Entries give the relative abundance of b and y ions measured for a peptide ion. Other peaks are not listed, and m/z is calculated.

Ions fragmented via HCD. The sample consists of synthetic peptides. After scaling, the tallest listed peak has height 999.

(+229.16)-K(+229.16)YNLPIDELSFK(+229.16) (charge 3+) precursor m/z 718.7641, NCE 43
m/z=294.218, intensity=70, id=b_1^2; m/z=375.749, intensity=130, id=b_2^2; m/z=376.276, intensity=280, id=y_1; m/z=432.771, intensity=999, id=b_3^2; m/z=489.313, intensity=360, id=b_4^2; m/z=523.344, intensity=210, id=y_2; m/z=537.839, intensity=90, id=b_5^2; m/z=587.428, intensity=90, id=b_1; m/z=594.381, intensity=60, id=b_6^2; m/z=610.376, intensity=340, id=y_3
m/z=651.895, intensity=290, id=b_7^2; m/z=716.416, intensity=80, id=b_8^2; m/z=723.460, intensity=110, id=y_4; m/z=750.491, intensity=30, id=b_2; m/z=852.503, intensity=90, id=y_5; m/z=864.534, intensity=180, id=b_3; m/z=967.530, intensity=100, id=y_6; m/z=977.618, intensity=70, id=b_4; m/z=1080.614, intensity=20, id=y_7; m/z=1177.667, intensity=60, id=y_8
m/z=1302.782, intensity=10, id=b_7

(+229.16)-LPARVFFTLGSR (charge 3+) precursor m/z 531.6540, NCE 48
m/z=175.119, intensity=490, id=y_1; m/z=262.151, intensity=50, id=y_2; m/z=267.156, intensity=110, id=y_5^2; m/z=319.172, intensity=160, id=y_3; m/z=334.226, intensity=190, id=b_4^2; m/z=343.254, intensity=999, id=b_1; m/z=383.760, intensity=40, id=b_5^2; m/z=432.257, intensity=140, id=y_4; m/z=440.307, intensity=70, id=b_2; m/z=457.295, intensity=80, id=b_6^2
m/z=511.344, intensity=140, id=b_3; m/z=530.829, intensity=60, id=b_7^2; m/z=533.304, intensity=190, id=y_5; m/z=541.809, intensity=10, id=y_9^2; m/z=581.353, intensity=40, id=b_8^2; m/z=625.854, intensity=80, id=y_11^2; m/z=666.406, intensity=20, id=b_10^2; m/z=680.373, intensity=140, id=y_6; m/z=709.922, intensity=20, id=b_11^2; m/z=827.441, intensity=150, id=y_7
m/z=926.509, intensity=80, id=y_8

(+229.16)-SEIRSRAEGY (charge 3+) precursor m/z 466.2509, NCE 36
m/z=182.081, intensity=340, id=y_1; m/z=239.103, intensity=170, id=y_2; m/z=317.202, intensity=160, id=b_1; m/z=358.219, intensity=80, id=b_4^2; m/z=401.735, intensity=10, id=b_5^2; m/z=419.712, intensity=30, id=y_7^2; m/z=446.245, intensity=889, id=b_2; m/z=476.254, intensity=999, id=y_8^2; m/z=479.785, intensity=10, id=b_6^2; m/z=515.304, intensity=10, id=b_7^2
m/z=540.775, intensity=50, id=y_9^2; m/z=559.329, intensity=80, id=b_3; m/z=579.825, intensity=20, id=b_8^2; m/z=595.283, intensity=30, id=y_5; m/z=608.336, intensity=20, id=b_9^2; m/z=682.315, intensity=180, id=y_6

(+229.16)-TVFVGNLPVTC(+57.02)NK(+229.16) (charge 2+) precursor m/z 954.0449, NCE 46
m/z=331.218, intensity=999, id=b_1; m/z=376.276, intensity=170, id=y_1; m/z=430.286, intensity=799, id=b_2; m/z=490.319, intensity=100, id=y_2; m/z=577.355, intensity=559, id=b_3; m/z=650.349, intensity=100, id=y_3; m/z=676.423, intensity=160, id=b_4; m/z=733.445, intensity=180, id=b_5; m/z=751.397, intensity=110, id=y_4; m/z=847.488, intensity=180, id=b_6
m/z=850.465, intensity=20, id=y_5; m/z=947.518, intensity=70, id=y_6; m/z=960.572, intensity=20, id=b_7

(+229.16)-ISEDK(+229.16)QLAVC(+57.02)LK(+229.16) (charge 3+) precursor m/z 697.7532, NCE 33
m/z=343.254, intensity=280, id=b_1; m/z=376.276, intensity=370, id=y_1; m/z=430.286, intensity=40, id=b_2; m/z=489.360, intensity=180, id=y_2; m/z=516.310, intensity=150, id=b_5^2; m/z=559.329, intensity=140, id=b_3; m/z=580.340, intensity=470, id=b_6^2; m/z=636.882, intensity=689, id=b_7^2; m/z=649.390, intensity=539, id=y_3; m/z=672.400, intensity=809, id=b_8^2
m/z=674.356, intensity=649, id=b_4; m/z=709.452, intensity=999, id=y_8^2; m/z=721.935, intensity=430, id=b_9^2; m/z=748.459, intensity=400, id=y_4; m/z=766.965, intensity=180, id=y_9^2; m/z=801.950, intensity=190, id=b_10^2; m/z=819.496, intensity=440, id=y_5; m/z=831.487, intensity=80, id=y_10^2; m/z=858.492, intensity=130, id=b_11^2; m/z=875.003, intensity=470, id=y_11^2
m/z=932.580, intensity=190, id=y_6; m/z=1060.639, intensity=40, id=y_7; m/z=1343.793, intensity=40, id=b_8

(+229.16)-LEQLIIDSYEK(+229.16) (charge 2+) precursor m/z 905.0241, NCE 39
m/z=343.254, intensity=639, id=b_1; m/z=376.276, intensity=839, id=y_1; m/z=472.297, intensity=839, id=b_2; m/z=505.318, intensity=330, id=y_2; m/z=600.355, intensity=999, id=b_3; m/z=668.382, intensity=180, id=y_3; m/z=669.379, intensity=40, id=y_9^2; m/z=713.440, intensity=969, id=b_4; m/z=755.414, intensity=879, id=y_4; m/z=826.524, intensity=639, id=b_5
m/z=870.441, intensity=370, id=y_5; m/z=939.608, intensity=220, id=b_6; m/z=983.525, intensity=390, id=y_6; m/z=1054.635, intensity=370, id=b_7; m/z=1096.609, intensity=250, id=y_7; m/z=1141.667, intensity=70, id=b_8; m/z=1209.693, intensity=110, id=y_8; m/z=1304.730, intensity=20, id=b_9; m/z=1337.751, intensity=60, id=y_9; m/z=1433.773, intensity=40, id=b_10
m/z=1466.794, intensity=70, id=y_10

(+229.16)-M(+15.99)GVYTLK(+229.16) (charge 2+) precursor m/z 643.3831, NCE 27
m/z=376.276, intensity=909, id=y_1; m/z=377.206, intensity=909, id=b_1; m/z=434.227, intensity=170, id=b_2; m/z=489.360, intensity=440, id=y_2; m/z=533.295, intensity=759, id=b_3; m/z=590.407, intensity=500, id=y_3; m/z=696.359, intensity=320, id=b_4; m/z=753.471, intensity=999, id=y_4; m/z=797.406, intensity=170, id=b_5; m/z=909.561, intensity=649, id=y_6

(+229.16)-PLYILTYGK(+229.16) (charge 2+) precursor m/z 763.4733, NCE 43
m/z=327.223, intensity=80, id=b_1; m/z=376.276, intensity=270, id=y_1; m/z=433.297, intensity=460, id=y_2; m/z=440.307, intensity=979, id=b_2; m/z=596.361, intensity=330, id=y_3; m/z=603.370, intensity=999, id=b_3; m/z=697.408, intensity=320, id=y_4; m/z=716.454, intensity=400, id=b_4; m/z=810.492, intensity=290, id=y_5; m/z=829.539, intensity=170, id=b_5
m/z=923.576, intensity=90, id=y_6; m/z=930.586, intensity=70, id=b_6; m/z=1086.640, intensity=50, id=y_7; m/z=1199.724, intensity=10, id=y_8

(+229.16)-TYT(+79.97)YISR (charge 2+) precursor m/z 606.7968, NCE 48
m/z=175.119, intensity=999, id=y_1; m/z=262.151, intensity=230, id=y_2; m/z=331.218, intensity=529, id=b_1; m/z=375.235, intensity=90, id=y_3; m/z=494.281, intensity=350, id=b_2; m/z=538.298, intensity=130, id=y_4

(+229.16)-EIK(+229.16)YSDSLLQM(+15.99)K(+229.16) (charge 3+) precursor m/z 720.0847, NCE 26
m/z=359.213, intensity=60, id=b_1; m/z=376.276, intensity=100, id=y_1; m/z=382.731, intensity=40, id=y_4^2; m/z=415.281, intensity=40, id=b_3^2; m/z=496.813, intensity=60, id=b_4^2; m/z=523.311, intensity=140, id=y_2; m/z=540.329, intensity=60, id=b_5^2; m/z=597.842, intensity=999, id=b_6^2; m/z=641.358, intensity=60, id=b_7^2; m/z=651.370, intensity=240, id=y_3
m/z=697.900, intensity=480, id=b_8^2; m/z=754.442, intensity=440, id=b_9^2; m/z=764.454, intensity=100, id=y_4; m/z=818.472, intensity=280, id=b_10^2; m/z=891.989, intensity=100, id=b_11^2; m/z=964.570, intensity=360, id=y_6; m/z=1079.597, intensity=40, id=y_7

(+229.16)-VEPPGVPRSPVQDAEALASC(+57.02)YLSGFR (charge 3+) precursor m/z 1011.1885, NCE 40
m/z=175.119, intensity=330, id=y_1; m/z=322.187, intensity=30, id=y_2; m/z=329.239, intensity=619, id=b_1; m/z=379.209, intensity=70, id=y_3; m/z=458.281, intensity=999, id=b_2; m/z=466.241, intensity=110, id=y_4; m/z=531.319, intensity=100, id=b_8^2; m/z=555.334, intensity=100, id=b_3; m/z=574.835, intensity=20, id=b_9^2; m/z=579.325, intensity=70, id=y_5
m/z=672.896, intensity=50, id=b_11^2; m/z=709.408, intensity=240, id=b_5; m/z=736.925, intensity=60, id=b_12^2; m/z=742.388, intensity=70, id=y_6; m/z=794.438, intensity=330, id=b_13^2; m/z=808.477, intensity=380, id=b_6; m/z=829.957, intensity=70, id=b_14^2; m/z=894.478, intensity=230, id=b_15^2; m/z=902.419, intensity=60, id=y_7; m/z=929.997, intensity=310, id=b_16^2
m/z=986.539, intensity=80, id=b_17^2; m/z=989.451, intensity=140, id=y_8; m/z=1022.057, intensity=100, id=b_18^2; m/z=1060.488, intensity=230, id=y_9; m/z=1065.573, intensity=50, id=b_19^2; m/z=1112.544, intensity=150, id=y_20^2; m/z=1145.589, intensity=30, id=b_20^2; m/z=1173.572, intensity=160, id=y_10; m/z=1190.589, intensity=100, id=y_22^2; m/z=1239.116, intensity=160, id=y_23^2
m/z=1244.609, intensity=290, id=y_11; m/z=1287.642, intensity=699, id=y_24^2; m/z=1352.163, intensity=60, id=y_25^2; m/z=1373.652, intensity=110, id=y_12; m/z=1429.223, intensity=40, id=b_25^2; m/z=1444.689, intensity=490, id=y_13; m/z=1559.716, intensity=80, id=y_14; m/z=1687.774, intensity=40, id=y_15; m/z=1883.896, intensity=50, id=y_17; m/z=1970.928, intensity=20, id=y_18

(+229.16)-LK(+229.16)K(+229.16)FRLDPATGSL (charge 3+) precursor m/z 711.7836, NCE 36
m/z=132.102, intensity=228, id=y_1; m/z=219.134, intensity=228, id=y_2; m/z=343.254, intensity=29, id=b_1; m/z=377.203, intensity=57, id=y_4; m/z=545.293, intensity=228, id=y_6; m/z=680.973, intensity=57, id=b_5^2; m/z=795.029, intensity=999, id=b_7^2; m/z=879.074, intensity=86, id=b_9^2; m/z=929.598, intensity=29, id=b_10^2; m/z=958.108, intensity=114, id=b_11^2
m/z=1001.624, intensity=57, id=b_12^2